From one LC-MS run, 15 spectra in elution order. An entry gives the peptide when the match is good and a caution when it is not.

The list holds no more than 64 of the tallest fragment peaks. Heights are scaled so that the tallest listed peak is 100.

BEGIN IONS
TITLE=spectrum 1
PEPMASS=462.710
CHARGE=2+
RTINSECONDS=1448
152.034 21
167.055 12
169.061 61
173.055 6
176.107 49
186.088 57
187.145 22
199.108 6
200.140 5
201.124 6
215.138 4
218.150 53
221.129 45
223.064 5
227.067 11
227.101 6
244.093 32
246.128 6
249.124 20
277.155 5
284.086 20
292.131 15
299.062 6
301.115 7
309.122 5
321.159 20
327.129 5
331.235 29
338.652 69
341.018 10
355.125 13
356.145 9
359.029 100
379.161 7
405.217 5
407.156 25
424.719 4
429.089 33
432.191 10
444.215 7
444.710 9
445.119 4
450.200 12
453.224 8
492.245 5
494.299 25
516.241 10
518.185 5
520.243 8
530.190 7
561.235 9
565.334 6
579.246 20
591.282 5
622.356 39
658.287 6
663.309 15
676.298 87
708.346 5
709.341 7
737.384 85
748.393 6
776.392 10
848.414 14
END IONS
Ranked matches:
1. FTPEEC(+71.04)K (confidence 55%)
2. none of these (confidence 45%)
Labelled peaks: 221.13 is a2, 249.12 is b2, 321.16 is y2, 338.65 is y5++, 356.15 is PEE internal, 432.19 is y3-H2O, 450.20 is y3, 530.19 is PEEC(+71.04) internal, 561.24 is y4-H2O, 579.25 is y4, 658.29 is y5-H2O, 676.30 is y5

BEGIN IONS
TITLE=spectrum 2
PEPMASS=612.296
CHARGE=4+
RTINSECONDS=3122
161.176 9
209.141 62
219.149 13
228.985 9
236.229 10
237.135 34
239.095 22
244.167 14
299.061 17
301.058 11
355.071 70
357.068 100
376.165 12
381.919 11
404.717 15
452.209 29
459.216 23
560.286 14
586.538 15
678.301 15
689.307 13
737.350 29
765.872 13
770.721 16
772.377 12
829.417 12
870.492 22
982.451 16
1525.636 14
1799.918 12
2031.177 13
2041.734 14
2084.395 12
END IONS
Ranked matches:
1. HVFVC(+71.04)VQDRPPGHPQGSC(+57.02)AQR (confidence 35%)
2. none of these (confidence 65%)
Labelled peaks: 209.14 is a2, 237.14 is b2, 452.21 is y8++, 678.30 is y6, 737.35 is y19+++, 772.38 is b13++, 982.45 is y17++

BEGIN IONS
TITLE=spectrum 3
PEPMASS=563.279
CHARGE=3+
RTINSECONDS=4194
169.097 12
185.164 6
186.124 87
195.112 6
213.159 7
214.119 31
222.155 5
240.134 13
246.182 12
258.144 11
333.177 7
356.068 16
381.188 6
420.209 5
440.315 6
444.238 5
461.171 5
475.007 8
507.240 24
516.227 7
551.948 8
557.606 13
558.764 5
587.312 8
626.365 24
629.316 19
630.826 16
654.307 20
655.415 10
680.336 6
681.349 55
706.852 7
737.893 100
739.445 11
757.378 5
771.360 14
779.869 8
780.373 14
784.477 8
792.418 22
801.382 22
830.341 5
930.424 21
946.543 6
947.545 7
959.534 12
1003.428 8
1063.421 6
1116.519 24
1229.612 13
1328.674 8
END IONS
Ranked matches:
1. KEEEIKEFFSSGEK with an M+1 precursor (confidence 99%)
Modified residues: none | Explained intensity: 24% | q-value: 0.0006 | Species: Aquifex aeolicus
Labelled peaks: 240.13 is b2-H2O, 258.14 is b2, 333.18 is y3, 420.21 is y4, 507.24 is y5, 516.23 is b4, 629.32 is b5, 654.31 is y6, 771.36 is y13-NH3++, 779.87 is y13++, 780.37 is y13++ isotope, 801.38 is y7, 930.42 is y8

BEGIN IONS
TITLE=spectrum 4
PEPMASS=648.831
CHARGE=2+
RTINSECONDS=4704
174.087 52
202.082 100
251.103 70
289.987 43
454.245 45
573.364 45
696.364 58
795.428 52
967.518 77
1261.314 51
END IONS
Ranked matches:
1. NSGATAVIEGAGLH (confidence 90%)
Modified residues: none | Explained intensity: 65% | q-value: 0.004 | Species: Aquifex aeolicus
Labelled peaks: 174.09 is a2, 202.08 is b2, 454.25 is y5, 696.36 is y7, 795.43 is y8, 967.52 is y10

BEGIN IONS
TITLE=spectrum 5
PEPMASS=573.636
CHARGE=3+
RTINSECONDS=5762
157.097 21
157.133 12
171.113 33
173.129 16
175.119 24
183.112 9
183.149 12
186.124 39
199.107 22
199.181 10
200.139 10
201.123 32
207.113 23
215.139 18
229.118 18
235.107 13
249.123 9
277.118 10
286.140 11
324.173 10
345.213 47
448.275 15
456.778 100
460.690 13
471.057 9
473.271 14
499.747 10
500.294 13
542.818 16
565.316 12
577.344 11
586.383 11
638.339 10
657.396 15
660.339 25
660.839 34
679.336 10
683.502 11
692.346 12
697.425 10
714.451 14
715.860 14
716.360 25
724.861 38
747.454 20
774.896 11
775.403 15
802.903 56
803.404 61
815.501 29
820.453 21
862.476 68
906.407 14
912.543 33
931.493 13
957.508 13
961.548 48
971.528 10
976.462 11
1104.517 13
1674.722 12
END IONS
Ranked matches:
1. LGVEFTNHYALGAPTK with an M+1 precursor (confidence 99%)
Modified residues: none | Explained intensity: 32% | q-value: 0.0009 | Species: Aquifex aeolicus
Labelled peaks: 171.11 is b2, 286.14 is GVE internal, 345.21 is y3, 473.27 is y5, 657.40 is y7, 660.34 is y12++, 660.84 is y12++ isotope, 715.86 is y13-H2O++, 716.36 is y13-H2O++ isotope, 724.86 is y13++, 802.90 is y15++, 803.40 is y15++ isotope, 820.45 is y8, 957.51 is y9

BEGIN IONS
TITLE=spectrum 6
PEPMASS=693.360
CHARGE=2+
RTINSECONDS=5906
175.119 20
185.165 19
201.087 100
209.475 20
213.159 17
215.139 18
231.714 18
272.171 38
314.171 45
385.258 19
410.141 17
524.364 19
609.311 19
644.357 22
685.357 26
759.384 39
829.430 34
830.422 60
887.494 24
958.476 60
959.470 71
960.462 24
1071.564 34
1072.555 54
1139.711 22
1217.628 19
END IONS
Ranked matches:
1. EAIIEAN(+0.98)C(+57.02)VLPR (confidence 99%)
Modified residues: deamidation on N7 and carbamidomethylation on C8 | Explained intensity: 59% | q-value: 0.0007 | Species: Aquifex aeolicus
Labelled peaks: 175.12 is y1, 185.17 is VL-CO internal, 201.09 is b2, 213.16 is VL internal, 272.17 is y2, 314.17 is b3, 385.26 is y3, 644.36 is y5, 759.38 is y6, 830.42 is y7, 959.47 is y8, 1072.56 is y9

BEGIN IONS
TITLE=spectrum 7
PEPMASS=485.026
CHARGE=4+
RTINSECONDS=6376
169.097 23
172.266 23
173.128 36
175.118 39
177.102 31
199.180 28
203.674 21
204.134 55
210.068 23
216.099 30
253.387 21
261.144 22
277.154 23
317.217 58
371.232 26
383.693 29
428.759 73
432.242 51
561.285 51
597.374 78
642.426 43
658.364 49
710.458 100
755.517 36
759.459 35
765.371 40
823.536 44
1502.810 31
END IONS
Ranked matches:
1. LKEIVKPYSIGFEDLGK with an M+1 precursor (confidence 90%)
Modified residues: none | Explained intensity: 25% | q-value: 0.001 | Species: Aquifex aeolicus
Labelled peaks: 204.13 is y2, 317.22 is y3, 371.23 is b3, 432.24 is y4, 561.29 is y5, 765.37 is y7

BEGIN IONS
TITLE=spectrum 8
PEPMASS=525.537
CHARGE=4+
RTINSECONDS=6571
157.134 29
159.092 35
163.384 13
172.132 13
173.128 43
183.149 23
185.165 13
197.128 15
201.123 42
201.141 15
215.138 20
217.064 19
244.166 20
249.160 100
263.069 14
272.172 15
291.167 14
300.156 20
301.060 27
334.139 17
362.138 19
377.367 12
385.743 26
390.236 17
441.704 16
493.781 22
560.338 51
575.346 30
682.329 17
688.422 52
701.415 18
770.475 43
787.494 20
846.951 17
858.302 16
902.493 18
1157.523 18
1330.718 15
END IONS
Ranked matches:
1. YILDDHTEVKNPLGLVGSK with an M+1 precursor (confidence 60%)
2. none of these (confidence 40%)
Labelled peaks: 249.16 is a2, 291.17 is y3, 385.74 is y8++, 390.24 is b3, 560.34 is y6, 770.48 is y8, 902.49 is y17-H2O++

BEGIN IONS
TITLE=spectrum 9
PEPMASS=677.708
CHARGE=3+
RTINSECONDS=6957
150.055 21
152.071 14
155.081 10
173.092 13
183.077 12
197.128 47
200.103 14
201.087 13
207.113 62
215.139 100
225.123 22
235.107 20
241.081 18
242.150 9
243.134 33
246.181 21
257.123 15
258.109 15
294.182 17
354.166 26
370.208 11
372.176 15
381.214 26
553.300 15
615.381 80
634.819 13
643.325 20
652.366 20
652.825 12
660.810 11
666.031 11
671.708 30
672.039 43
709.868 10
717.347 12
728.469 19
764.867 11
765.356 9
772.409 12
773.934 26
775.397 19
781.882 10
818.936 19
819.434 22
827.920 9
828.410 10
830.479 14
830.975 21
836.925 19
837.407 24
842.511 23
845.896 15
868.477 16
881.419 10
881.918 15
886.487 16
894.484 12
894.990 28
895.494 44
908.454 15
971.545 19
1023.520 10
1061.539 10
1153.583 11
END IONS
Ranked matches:
1. EIELKD(+57.02)KFENIGAQLVK (confidence 35%)
2. EIELKDK(+57.02)FENIGAQLVK (confidence 25%)
3. EIELK(+57.02)DKFENIGAQLVK (confidence 15%)
4. none of these (confidence 25%)
Same sequence; the site is what is uncertain.
Labelled peaks for the leading candidate: 200.10 is AQ internal, 215.14 is a2, 225.12 is b2-H2O, 242.15 is QL internal, 243.13 is b2, 246.18 is y2, 257.12 is GAQ internal, 354.17 is b3-H2O, 370.21 is IGAQ internal, 372.18 is b3, 615.38 is y6, 643.33 is b10-H2O++, 671.71 is p-H2O+++, 672.04 is p-NH3+++, 728.47 is y7, 773.93 is y13++, 827.92 is b14-H2O++, 828.41 is b14-NH3++, 830.48 is y14++, 830.98 is y14++ isotope, 836.93 is b14++, 842.51 is y8, 886.49 is y15-NH3++, 894.99 is y15++, 895.49 is b7-H2O, 971.55 is y9

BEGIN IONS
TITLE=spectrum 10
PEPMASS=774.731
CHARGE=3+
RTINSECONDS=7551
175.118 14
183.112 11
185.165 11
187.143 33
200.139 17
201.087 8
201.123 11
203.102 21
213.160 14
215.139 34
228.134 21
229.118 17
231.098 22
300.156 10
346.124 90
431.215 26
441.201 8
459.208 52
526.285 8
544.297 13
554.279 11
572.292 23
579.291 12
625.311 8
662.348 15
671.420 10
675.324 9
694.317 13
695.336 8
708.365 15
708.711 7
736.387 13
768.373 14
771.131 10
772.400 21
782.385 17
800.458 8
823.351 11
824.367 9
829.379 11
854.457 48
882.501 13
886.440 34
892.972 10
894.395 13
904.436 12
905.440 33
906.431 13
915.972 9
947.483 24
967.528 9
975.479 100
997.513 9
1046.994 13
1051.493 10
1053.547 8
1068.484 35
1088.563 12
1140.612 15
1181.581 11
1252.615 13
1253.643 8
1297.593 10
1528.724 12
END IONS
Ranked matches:
1. AC(+57.02)KELGIPTVAIYNEVESTAR with an M+1 precursor (confidence 90%)
Modified residues: carbamidomethylation on C2 | Explained intensity: 14% | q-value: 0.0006 | Species: Aquifex aeolicus
Labelled peaks: 175.12 is y1, 526.29 is b10-H2O++, 662.35 is y6, 772.40 is b7, 905.44 is y8, 1068.48 is y9, 1140.61 is b11, 1181.58 is y10, 1252.62 is y11

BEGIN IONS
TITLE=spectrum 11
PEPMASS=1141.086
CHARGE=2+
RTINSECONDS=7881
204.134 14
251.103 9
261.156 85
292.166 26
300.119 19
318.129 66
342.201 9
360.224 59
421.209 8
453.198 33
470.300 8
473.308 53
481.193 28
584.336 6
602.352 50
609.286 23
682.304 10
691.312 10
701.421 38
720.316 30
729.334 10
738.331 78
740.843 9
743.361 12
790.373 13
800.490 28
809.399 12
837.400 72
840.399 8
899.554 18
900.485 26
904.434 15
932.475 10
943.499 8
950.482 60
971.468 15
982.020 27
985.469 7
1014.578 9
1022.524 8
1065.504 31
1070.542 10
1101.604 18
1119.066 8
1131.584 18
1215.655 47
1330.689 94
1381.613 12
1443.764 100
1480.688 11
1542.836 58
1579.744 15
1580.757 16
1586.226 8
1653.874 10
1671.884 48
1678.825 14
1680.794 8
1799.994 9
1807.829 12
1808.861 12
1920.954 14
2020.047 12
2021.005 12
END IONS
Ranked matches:
1. TTDYKEVIDNSDVVVELVGGK with an M+1 precursor (confidence 99%)
Modified residues: none | Explained intensity: 90% | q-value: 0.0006 | Species: Aquifex aeolicus
Labelled peaks: 204.13 is y2, 261.16 is y3, 292.17 is YK internal, 300.12 is b3-H2O, 318.13 is b3, 342.20 is EVI internal, 360.22 is y4, 421.21 is YKE internal, 453.20 is a4, 470.30 is KEVI internal, 473.31 is y5, 481.19 is b4, 584.34 is y6-H2O, 602.35 is y6, 609.29 is b5, 682.30 is b12-H2O++, 691.31 is b12++, 701.42 is y7, 720.32 is b6-H2O, 738.33 is b6, 740.84 is b13++, 790.37 is b14++, 800.49 is y8, 809.40 is a7, 837.40 is b7, 899.55 is y9, 900.49 is y17++, 904.43 is b16++, 932.48 is b8-H2O, 950.48 is b8, 982.02 is y18++, 1014.58 is y10, 1065.50 is b9, 1101.60 is y11, 1131.58 is p-H2O++, 1215.66 is y12, 1330.69 is y13, 1381.61 is b12, 1443.76 is y14, 1480.69 is b13, 1542.84 is y15, 1579.74 is b14, 1580.76 is b14 isotope, 1653.87 is y16-H2O, 1671.88 is y16, 1678.83 is b15, 1799.99 is y17, 1920.95 is b17

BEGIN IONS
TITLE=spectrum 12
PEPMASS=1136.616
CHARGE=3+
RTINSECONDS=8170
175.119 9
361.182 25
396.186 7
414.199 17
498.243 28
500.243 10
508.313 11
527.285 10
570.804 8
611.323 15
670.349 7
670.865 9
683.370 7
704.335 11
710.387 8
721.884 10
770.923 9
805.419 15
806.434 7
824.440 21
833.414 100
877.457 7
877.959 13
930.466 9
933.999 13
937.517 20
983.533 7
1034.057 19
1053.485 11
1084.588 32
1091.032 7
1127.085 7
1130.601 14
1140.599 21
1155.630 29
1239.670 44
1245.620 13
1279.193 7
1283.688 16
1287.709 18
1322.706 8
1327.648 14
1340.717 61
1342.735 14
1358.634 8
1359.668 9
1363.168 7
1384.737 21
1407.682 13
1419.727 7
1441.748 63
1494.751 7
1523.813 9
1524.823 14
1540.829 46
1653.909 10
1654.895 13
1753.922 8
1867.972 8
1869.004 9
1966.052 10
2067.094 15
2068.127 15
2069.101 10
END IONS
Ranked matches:
1. VREDLGYPPLVTPTSQIVGTQAFLNVLHGER with an M+1 precursor (confidence 90%)
Modified residues: none | Explained intensity: 80% | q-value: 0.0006 | Species: Aquifex aeolicus
Labelled peaks: 175.12 is y1, 361.18 is y3, 414.20 is PTSQ internal, 498.24 is y4, 500.24 is b4, 508.31 is PPLVT internal, 527.29 is PTSQI internal, 570.80 is b10++, 611.32 is y5, 670.35 is b6, 670.87 is b12++, 710.39 is y6, 770.92 is y14++, 805.42 is a7, 806.43 is y7-H2O, 824.44 is y7, 833.41 is b7, 877.46 is b16++, 877.96 is b16++ isotope, 930.47 is b8, 934.00 is b17++, 937.52 is y8, 983.53 is b18++, 1034.06 is y19++, 1084.59 is y9, 1130.60 is p-NH3+++, 1140.60 is b10, 1155.63 is y10, 1239.67 is b11, 1279.19 is y24-NH3++, 1283.69 is y11, 1287.71 is y24++, 1322.71 is b12-H2O, 1340.72 is b12, 1384.74 is y12, 1441.75 is y13, 1523.81 is b28++, 1540.83 is y14, 1653.91 is y15, 1753.92 is b16, 1869.00 is y17, 1966.05 is b18, 2067.09 is y19

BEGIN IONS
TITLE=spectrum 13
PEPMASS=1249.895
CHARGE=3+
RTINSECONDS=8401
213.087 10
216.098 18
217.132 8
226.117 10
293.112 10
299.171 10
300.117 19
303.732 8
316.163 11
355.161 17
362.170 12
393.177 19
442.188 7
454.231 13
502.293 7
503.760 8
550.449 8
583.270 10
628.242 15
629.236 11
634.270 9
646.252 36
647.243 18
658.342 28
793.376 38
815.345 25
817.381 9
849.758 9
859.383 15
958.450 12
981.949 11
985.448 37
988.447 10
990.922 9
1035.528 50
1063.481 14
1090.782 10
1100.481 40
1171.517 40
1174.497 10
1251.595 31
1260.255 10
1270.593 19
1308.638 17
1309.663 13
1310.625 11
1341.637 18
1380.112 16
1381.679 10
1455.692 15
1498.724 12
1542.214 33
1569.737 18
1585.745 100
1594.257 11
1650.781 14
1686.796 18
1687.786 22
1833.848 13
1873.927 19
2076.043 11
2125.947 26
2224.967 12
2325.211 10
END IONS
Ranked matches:
1. ETSMNTPQVEEFEVYEFTPFAVADGLGGHAC(+57.02)GEK with an M+1 precursor (confidence 90%)
Modified residues: carbamidomethylation on C31 | Explained intensity: 56% | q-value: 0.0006 | Species: Aquifex aeolicus
Labelled peaks: 213.09 is b2-H2O, 216.10 is NT internal, 226.12 is PQ internal, 293.11 is YE internal, 300.12 is b3-H2O, 316.16 is PFA internal, 454.23 is PQVE internal, 583.27 is PQVEE internal, 646.25 is b6-H2O, 647.24 is b6-NH3, 793.38 is y16++, 815.35 is y8, 981.95 is y19++, 985.45 is y10, 988.45 is b9, 1063.48 is y20++, 1100.48 is y11, 1171.52 is y12, 1270.59 is y13, 1341.64 is y14, 1380.11 is y25++, 1542.21 is y28++, 1585.75 is y16, 1686.80 is y17, 1687.79 is y17 isotope, 1833.85 is y18, 2125.95 is y20

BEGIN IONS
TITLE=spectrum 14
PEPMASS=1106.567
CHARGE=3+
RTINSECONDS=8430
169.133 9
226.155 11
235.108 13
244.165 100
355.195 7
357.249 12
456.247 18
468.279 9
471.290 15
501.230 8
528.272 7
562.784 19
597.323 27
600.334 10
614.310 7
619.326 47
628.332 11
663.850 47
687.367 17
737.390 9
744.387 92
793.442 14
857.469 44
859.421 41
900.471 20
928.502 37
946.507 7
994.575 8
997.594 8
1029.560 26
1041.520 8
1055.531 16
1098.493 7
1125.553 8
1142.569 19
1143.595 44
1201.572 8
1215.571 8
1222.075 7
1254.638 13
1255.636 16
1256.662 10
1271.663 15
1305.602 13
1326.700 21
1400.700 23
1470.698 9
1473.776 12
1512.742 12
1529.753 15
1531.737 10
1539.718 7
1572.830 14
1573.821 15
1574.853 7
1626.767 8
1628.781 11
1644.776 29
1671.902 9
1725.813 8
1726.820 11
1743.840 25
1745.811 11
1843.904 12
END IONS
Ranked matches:
1. DFPEKELPVSLAFVVDEEQNTALGSENLPK with an M+2 precursor (confidence 90%)
Modified residues: none | Explained intensity: 82% | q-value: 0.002 | Species: Aquifex aeolicus
Labelled peaks: 226.16 is y2-H2O, 235.11 is a2, 244.17 is y2, 355.20 is PEK internal, 357.25 is y3, 456.25 is y9-NH3++, 468.28 is KELP internal, 471.29 is y4, 528.27 is b9++, 562.78 is b10-H2O++, 597.32 is PEKEL internal, 600.33 is y5, 619.33 is b11-H2O++, 628.33 is b11++, 663.85 is b12++, 687.37 is y6, 737.39 is b13++, 744.39 is y7, 857.47 is y8, 859.42 is b7, 928.50 is y9, 1029.56 is y10, 1055.53 is b9, 1125.55 is b10-NH3, 1142.57 is b10, 1143.60 is y11, 1254.64 is y12-NH3, 1255.64 is b11, 1271.66 is y12, 1326.70 is b12, 1400.70 is y13, 1473.78 is b13, 1512.74 is y14-NH3, 1529.75 is y14, 1572.83 is b14, 1573.82 is b14 isotope, 1626.77 is y15-H2O, 1644.78 is y15, 1671.90 is b15, 1725.81 is y16-H2O, 1726.82 is y16-NH3, 1743.84 is y16

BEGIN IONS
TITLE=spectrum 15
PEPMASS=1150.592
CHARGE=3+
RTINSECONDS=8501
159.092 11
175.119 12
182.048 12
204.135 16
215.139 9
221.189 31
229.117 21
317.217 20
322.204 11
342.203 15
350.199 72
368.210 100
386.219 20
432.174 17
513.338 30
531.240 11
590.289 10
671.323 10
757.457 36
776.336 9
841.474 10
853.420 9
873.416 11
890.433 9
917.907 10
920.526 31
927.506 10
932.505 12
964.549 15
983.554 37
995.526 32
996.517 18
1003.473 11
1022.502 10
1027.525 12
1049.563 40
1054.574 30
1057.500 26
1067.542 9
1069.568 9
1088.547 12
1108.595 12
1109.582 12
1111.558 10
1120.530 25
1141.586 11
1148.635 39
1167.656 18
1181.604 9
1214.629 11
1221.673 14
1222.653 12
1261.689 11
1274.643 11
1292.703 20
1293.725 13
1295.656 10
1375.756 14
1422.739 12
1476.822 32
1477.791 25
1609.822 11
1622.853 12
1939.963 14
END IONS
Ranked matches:
1. SSQEVGGKPSYPEGLVEEVTNLVEYPFPVLGK with an M+1 precursor (confidence 90%)
Modified residues: none | Explained intensity: 29% | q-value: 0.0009 | Species: Aquifex aeolicus
Labelled peaks: 204.14 is y2, 317.22 is y3, 342.20 is LVE internal, 432.17 is b4, 513.34 is y5, 531.24 is b5, 757.46 is y7, 853.42 is b9-NH3, 920.53 is y8, 1049.56 is y9, 1120.53 is b11, 1148.64 is y10, 1375.76 is y12, 1422.74 is y26-NH3++, 1476.82 is y13

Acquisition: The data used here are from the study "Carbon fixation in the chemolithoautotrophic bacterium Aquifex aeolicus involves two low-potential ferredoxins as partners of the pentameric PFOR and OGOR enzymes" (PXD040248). Origin (species): Aquifex aeolicus. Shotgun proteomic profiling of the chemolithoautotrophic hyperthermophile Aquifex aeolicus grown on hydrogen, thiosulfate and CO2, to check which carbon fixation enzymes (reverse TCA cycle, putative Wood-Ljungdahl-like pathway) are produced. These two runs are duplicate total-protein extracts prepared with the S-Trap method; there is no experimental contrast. Sample details: strain: VF5; material: cells; medium: SME mineral medium with H2/CO2 and thiosulfate; time: late exponential phase; extract: soluble fraction. Digestion of the proteins employed trypsin. Tandem mass spectra were obtained on Q Exactive by means of HCD fragmentation.